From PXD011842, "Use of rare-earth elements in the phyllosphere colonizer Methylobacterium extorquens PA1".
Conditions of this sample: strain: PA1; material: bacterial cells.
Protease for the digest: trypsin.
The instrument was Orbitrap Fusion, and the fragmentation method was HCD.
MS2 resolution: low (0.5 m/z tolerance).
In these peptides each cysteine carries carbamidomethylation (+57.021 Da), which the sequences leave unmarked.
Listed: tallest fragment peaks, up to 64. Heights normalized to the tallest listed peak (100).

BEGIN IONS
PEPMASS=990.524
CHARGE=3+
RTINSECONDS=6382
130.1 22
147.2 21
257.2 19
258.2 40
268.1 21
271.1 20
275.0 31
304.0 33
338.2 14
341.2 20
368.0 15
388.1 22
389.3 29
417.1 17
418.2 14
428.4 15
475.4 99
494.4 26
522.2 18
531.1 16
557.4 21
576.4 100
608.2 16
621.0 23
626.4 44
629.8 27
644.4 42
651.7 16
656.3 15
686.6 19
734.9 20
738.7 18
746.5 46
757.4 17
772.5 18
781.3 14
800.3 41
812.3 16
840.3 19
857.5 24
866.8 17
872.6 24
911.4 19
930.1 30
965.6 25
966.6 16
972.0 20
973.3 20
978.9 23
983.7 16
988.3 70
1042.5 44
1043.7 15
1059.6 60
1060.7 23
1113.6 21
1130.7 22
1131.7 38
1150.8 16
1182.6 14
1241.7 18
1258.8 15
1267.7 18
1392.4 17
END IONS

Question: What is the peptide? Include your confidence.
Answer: STDLGGLLDGISNGVQAIQAANQGITSIQK - secure, 99%

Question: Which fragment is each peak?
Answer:
mz,ion
576.4,y5
475.4,y4
988.3,y9
1059.6,y10
746.5,y7
1042.5,b11
626.4,b7-H2O
644.4,b7
800.3,b17++
258.2,y2-NH3
304.0,b3
275.0,y2
629.8,y12++
857.5,y8-NH3
872.6,b9
1060.7,y10 isotope
1130.7,y11
388.1,y3
130.1,y1-NH3
147.2,y1
1113.6,y11-NH3
911.4,b10-H2O or b19-H2O++
686.6,y13++
257.2,y2-H2O
1241.7,y12-NH3
757.4,b8
417.1,b4
531.1,b6
1043.7,b11 isotope
1258.8,y12